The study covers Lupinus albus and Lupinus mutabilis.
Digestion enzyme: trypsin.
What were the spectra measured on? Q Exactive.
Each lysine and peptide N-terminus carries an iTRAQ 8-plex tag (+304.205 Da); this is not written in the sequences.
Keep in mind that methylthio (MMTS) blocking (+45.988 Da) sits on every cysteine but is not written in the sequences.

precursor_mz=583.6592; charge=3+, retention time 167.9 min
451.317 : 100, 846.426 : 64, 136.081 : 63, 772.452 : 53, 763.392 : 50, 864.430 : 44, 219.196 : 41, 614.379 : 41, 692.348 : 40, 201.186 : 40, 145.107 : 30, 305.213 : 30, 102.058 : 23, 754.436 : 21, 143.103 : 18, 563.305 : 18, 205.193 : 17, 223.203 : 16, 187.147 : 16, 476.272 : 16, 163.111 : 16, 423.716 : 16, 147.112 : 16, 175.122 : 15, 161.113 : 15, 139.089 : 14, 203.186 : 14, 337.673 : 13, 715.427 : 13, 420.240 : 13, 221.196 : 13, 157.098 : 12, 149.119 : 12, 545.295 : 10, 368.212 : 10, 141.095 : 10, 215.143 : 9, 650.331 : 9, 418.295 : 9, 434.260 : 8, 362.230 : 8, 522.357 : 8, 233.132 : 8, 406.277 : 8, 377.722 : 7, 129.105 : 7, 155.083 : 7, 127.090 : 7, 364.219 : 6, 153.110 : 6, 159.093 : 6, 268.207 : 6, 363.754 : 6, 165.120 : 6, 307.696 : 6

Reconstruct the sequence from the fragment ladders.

Precursor at m/z 583.6592 and 3+, hence neutral mass 1747.956 Da.

y ions, from the C-terminus, starting at water plus a proton (19.018):
y1 451.317: +432.299 = K(+304.21)
y2 614.379: +163.062 = Y
y3 715.427: +101.048 = T
y4 772.452: +57.025 = G
Subtract the last y ion from the whole peptide (MH+): 976.51 = a gap (residues unknown)

The b series goes from the N-terminus, and its starting value is a proton (1.007):
b1 362.230: +361.223 = G with the terminal +304.21
b2 476.272: +114.042 = N
b3 563.305: +87.033 = S
b4 692.348: +129.043 = E
b5 763.392: +71.044 = A
b6 864.430: +101.038 = T

Across the two ladders, b 864.430 to the complement of y 772.452: 113.09 = L/I

Matched peptide: GNSEATLGTYK. Calculated mass: 1747.957 Da. The ladders do not distinguish L from I.

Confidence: 99%
Annotated peaks: cleaved tag at 305.213; y2++ at 307.696; b1+ at 362.230; y4-H2O++ at 377.722; y5-H2O++ at 434.260; y1+ at 451.317; b2+ at 476.272; b3-H2O+ at 545.295; b3+ at 563.305; y2+ at 614.379; b4+ at 692.348; y3+ at 715.427; y4-H2O+ at 754.436; b5+ at 763.392; y4+ at 772.452; b6-H2O+ at 846.426; b6+ at 864.430